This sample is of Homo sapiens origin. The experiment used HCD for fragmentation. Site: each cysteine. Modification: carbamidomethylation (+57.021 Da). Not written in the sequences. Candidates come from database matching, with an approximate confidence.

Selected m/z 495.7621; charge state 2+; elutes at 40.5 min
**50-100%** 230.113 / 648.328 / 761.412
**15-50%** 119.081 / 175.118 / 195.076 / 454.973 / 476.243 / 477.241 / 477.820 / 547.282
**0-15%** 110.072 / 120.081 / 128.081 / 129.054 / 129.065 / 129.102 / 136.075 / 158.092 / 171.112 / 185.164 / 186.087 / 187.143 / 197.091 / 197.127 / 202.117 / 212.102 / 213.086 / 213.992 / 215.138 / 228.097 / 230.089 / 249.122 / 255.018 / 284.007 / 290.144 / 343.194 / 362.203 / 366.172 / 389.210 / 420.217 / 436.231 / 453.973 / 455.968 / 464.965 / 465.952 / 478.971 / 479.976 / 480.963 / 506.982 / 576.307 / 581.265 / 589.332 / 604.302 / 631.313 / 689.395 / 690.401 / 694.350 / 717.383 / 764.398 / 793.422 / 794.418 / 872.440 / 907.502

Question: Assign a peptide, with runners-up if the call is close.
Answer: TQITASVDR, very strong

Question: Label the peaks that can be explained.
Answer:
mz,ion
158.092,y1-NH3
175.118,y1
187.143,int(IT-CO)
197.127,int(IT-H2O)
202.117,a2
212.102,b2-H2O
213.086,b2-NH3
215.138,int(IT)
230.113,b2
290.144,y2
343.194,b3
389.210,y3
436.231,y8-H2O^2
476.243,y4
547.282,y5
648.328,y6
761.412,y7
872.440,y8-NH3

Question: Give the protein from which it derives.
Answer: Tetraspanin-11 (TSPAN11, A1L157), residues 140 to 148.

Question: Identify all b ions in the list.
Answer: b2 and b3.

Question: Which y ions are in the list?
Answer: y1, y2, y3, y4, y5, y6 and y7.